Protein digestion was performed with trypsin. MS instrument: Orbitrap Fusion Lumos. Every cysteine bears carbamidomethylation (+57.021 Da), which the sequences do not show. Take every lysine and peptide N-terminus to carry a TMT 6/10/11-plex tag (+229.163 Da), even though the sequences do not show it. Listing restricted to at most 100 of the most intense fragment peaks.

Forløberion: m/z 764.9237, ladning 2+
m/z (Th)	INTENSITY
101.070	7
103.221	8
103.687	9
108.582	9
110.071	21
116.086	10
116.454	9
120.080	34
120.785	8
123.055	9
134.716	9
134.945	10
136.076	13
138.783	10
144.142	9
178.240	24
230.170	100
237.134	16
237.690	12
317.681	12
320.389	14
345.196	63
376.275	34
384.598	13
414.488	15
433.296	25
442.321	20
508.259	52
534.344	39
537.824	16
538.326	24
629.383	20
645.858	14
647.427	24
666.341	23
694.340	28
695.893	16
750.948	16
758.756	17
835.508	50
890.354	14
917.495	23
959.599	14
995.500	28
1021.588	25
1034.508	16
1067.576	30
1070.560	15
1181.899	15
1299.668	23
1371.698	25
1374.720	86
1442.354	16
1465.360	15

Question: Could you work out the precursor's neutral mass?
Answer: Taking the proton mass 1.00728 off the m/z and then multiplying by 2 gives 1527.833 Da.

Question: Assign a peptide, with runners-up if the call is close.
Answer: DYWSTLTGK - 99%

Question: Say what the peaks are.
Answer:
136.076	Imm-Y
230.170	cleaved tag
345.196	b1
376.275	y1
433.296	y2
508.259	b2
534.344	y3
647.427	y4
666.341	a3
694.340	b3
835.508	y6
995.500	b6
1021.588	y7